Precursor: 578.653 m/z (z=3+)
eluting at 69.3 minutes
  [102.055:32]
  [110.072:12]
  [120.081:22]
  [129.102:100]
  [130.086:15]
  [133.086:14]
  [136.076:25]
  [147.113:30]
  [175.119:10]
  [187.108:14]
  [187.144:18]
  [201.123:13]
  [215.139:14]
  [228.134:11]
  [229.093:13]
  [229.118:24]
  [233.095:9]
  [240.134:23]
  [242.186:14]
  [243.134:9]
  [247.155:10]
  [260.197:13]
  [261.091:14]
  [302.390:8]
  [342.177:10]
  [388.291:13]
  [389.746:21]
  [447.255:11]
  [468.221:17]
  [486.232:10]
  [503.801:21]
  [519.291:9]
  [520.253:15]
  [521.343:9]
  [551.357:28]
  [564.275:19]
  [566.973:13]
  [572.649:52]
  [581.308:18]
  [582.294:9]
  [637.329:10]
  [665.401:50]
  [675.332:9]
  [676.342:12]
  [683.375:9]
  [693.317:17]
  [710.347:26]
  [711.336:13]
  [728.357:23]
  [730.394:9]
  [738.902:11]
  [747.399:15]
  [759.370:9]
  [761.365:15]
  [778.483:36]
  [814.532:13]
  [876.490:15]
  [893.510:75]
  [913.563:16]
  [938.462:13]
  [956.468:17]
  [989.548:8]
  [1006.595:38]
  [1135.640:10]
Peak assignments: 147.113 -> y(1)+ +K; 260.197 -> y(2)+ +L; 388.291 -> y(3)+ +K; 551.357 -> y(4)+ +Y; 665.401 -> y(5)+ +N; 778.483 -> y(6)+ +L; 389.746 -> y(6)++; 893.510 -> y(7)+ +D; 447.255 -> y(7)++; 1006.595 -> y(8)+ +I; 503.801 -> y(8)++; 1135.640 -> y(9)+ +E; 738.902 -> y(12)++ +NNL; 486.232 -> b(4)+; 728.357 -> b(6)+ +LE; 956.468 -> b(8)+ +ID; 129.102 -> y(1)-H2O+; 130.086 -> y(1)-NH3+; 242.186 -> y(2)-H2O+; 876.490 -> y(7)-NH3+; 730.394 -> y(12)-NH3++; 240.134 -> b(2)-H2O+; 468.221 -> b(4)-H2O+; 581.308 -> b(5)-H2O+; 582.294 -> b(5)-NH3+; 710.347 -> b(6)-H2O+; 711.336 -> b(6)-NH3+; 938.462 -> b(8)-H2O+; 102.055 -> a(1)+; 572.649 -> prec-H2O+++; 201.123 -> internal ID-CO; 215.139 -> internal LE-CO; 228.134 -> internal NL; 229.093 -> internal NN; 229.118 -> internal ID; 243.134 -> internal LE; 342.177 -> internal NNL; 519.291 -> internal LNYK; 136.076 -> imm Y
Matches:
- EKNNLEIDLNYKLK, probability 99%
Molecular formula: C77H128N20O25; Intensity explained: 73%; Cleavages seen: 11 of 13; Protein: Rho-associated protein kinase 1 (ROCK1, Q13464); Organism: Homo sapiens; Residues whose order the peaks leave open: E1-K2

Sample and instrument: Sampled organism(s): Homo sapiens. The study examines how HER2-positive BT-474 breast cancer cells respond to the kinase inhibitor lapatinib and how kinome reprogramming and signalling rewiring arise in an established lapatinib-resistant cell line model. Proteome, kinome and phosphoproteome were profiled by mass spectrometry in three biological replicates. Sample details: material: cultured breast cancer cells. Digestion was done with trypsin. Ion dissociation was performed by HCD.